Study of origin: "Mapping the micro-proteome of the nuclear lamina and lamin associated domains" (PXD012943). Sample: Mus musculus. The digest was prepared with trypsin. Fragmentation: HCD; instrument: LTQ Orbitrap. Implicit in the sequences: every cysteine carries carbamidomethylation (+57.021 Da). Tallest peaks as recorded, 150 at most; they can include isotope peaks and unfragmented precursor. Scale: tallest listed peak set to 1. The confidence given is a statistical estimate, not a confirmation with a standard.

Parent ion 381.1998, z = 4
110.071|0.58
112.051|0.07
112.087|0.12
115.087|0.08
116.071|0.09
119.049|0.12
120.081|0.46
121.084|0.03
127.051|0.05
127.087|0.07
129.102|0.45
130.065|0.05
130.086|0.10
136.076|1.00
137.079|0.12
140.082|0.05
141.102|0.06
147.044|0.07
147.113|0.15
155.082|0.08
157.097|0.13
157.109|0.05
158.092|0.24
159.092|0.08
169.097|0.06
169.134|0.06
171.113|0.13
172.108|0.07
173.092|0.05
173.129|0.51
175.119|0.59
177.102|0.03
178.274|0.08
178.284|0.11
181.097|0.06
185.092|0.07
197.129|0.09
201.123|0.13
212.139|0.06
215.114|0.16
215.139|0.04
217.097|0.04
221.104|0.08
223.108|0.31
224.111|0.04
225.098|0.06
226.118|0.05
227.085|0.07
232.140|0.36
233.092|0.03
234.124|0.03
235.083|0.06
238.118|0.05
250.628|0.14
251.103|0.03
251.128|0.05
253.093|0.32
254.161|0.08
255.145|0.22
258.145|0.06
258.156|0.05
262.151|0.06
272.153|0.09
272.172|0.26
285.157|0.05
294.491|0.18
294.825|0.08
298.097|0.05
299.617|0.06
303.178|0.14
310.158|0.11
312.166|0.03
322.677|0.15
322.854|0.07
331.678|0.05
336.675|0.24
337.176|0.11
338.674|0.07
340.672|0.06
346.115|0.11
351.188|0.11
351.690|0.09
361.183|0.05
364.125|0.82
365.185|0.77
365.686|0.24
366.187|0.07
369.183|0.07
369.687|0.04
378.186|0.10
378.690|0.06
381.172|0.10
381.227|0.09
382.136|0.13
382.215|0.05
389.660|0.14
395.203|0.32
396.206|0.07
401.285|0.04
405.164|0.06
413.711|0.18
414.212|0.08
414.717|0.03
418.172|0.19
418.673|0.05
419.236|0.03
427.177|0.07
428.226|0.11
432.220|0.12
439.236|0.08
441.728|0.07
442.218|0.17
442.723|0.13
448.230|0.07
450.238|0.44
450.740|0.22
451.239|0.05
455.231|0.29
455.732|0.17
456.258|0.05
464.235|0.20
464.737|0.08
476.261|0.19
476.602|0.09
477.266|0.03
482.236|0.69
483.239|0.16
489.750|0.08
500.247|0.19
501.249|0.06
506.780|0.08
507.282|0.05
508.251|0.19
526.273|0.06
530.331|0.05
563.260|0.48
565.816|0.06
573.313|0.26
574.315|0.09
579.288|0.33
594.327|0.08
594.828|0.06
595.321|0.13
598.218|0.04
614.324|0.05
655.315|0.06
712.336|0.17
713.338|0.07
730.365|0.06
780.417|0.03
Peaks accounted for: 175.119: y1 | 232.140: y2 | 395.203: y3 | 482.236: y4 | 595.321: y5 | 157.109: b2++ | 272.153: b4++ | 336.675: b5++ | 365.185: b6++ | 413.711: b7++ | 464.235: b8++ | 158.092: y1-NH3 | 215.114: y2-NH3 | 526.273: b4-NH3 | 655.315: b5-NH3 | 712.336: b6-NH3 | 455.231: b8-H2O++ | 112.087: immonium R-NH3 | 136.076: immonium Y | 137.079: immonium Y isotope | 337.176: b5++ isotope | 365.686: b6++ isotope | 366.187: b6++ 2nd isotope | 396.206: y3 isotope | 414.212: b7++ isotope | 414.717: b7++ 2nd isotope | 455.732: b8-H2O++ isotope | 464.737: b8++ isotope | 483.239: y4 isotope | 713.338: b6-NH3 isotope
Assignment: RRTEEGPTLSYGR (confidence 0.99)
Modified residues: none; Molecular formula: C63H104N22O22; Monoisotopic mass: 1520.7696 Da; Precursor mass error: +0.4 ppm; Share of listed intensity explained: 33%; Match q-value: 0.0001; Order not shown by the fragments: T3-E4